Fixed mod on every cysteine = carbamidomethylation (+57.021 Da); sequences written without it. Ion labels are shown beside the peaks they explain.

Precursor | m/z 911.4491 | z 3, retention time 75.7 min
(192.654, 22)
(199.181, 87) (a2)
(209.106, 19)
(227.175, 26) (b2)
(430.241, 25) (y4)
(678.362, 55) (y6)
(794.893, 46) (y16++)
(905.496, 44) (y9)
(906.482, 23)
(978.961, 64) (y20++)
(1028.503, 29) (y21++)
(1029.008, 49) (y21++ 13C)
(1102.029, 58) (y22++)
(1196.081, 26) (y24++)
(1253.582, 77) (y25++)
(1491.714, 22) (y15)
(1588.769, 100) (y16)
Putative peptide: LIDSTFVGSSHPAGSQNEGAVFTPTGR (prob. 90%)
Modified residues: none
Calculated mass: 2731.3202 Da
Precursor error: +1.9 ppm
Intensity explained: 92%
Bond coverage: 10 of 26

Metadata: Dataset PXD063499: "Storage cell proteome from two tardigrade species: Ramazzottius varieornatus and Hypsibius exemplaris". Species listed for the study: Ramazzottius varieornatus and Hypsibius exemplaris. Two tardigrade species with different desiccation tolerance were compared by proteomics of their isolated storage cells, aiming to identify protein differences that could explain the tolerance disparity. Storage cells were isolated from starved adult animals of each species. Conditions of this sample: material: storage cells; treatment: starved 48 h. Protein cleavage by trypsin. Acquisition: HCD on Orbitrap Exploris 480.